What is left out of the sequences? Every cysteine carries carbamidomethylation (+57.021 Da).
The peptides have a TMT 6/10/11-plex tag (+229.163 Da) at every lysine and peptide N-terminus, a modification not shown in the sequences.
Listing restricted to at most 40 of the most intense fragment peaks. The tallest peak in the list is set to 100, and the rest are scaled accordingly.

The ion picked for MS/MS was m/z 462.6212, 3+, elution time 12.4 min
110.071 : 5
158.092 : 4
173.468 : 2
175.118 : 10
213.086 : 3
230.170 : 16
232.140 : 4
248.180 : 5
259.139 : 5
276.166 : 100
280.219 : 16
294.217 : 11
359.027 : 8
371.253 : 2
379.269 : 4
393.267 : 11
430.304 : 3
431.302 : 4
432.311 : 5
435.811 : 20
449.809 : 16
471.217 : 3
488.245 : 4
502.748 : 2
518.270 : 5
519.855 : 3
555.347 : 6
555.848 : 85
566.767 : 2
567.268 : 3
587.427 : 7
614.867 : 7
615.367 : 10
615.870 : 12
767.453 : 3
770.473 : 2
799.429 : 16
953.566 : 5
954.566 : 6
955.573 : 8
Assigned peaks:
276.166,y2
555.848,b6^2
799.429,y7
449.809,b4^2
230.170,tag ion
393.267,b3^2
294.217,b1^2
175.118,y1
587.427,b1
259.139,y2-NH3
488.245,y4
158.092,y1-NH3
471.217,y4-NH3
213.086,internal PD
Top candidate: KPTIPDTR (near certain, 99%)
Elemental formula: C56[13C]8H110N14[15N]2O17; Precursor error: -1.9 ppm; Bonds covered: 5 of 7; Source protein: HMG box domain-containing protein (CTHT_0009550, G0S0C7); Protein positions: 228-235; Protein's organism: Chaetomium thermophilum; Order taken from the database: P2-T3, P5-D6

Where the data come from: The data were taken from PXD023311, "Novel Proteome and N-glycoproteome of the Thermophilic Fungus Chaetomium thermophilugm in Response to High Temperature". The sample was obtained from Thermochaetoides thermophila. Experimental condition: strain: CGMCC 3.17990; material: mycelium; medium: CCM medium; time: 3 days growth; temperature: 30, 50 and 55 °C mixed in one TMT set; fraction: 17. Enzyme used for proteolysis: trypsin. Instrument used: Q Exactive Plus. Fragmentation used: HCD.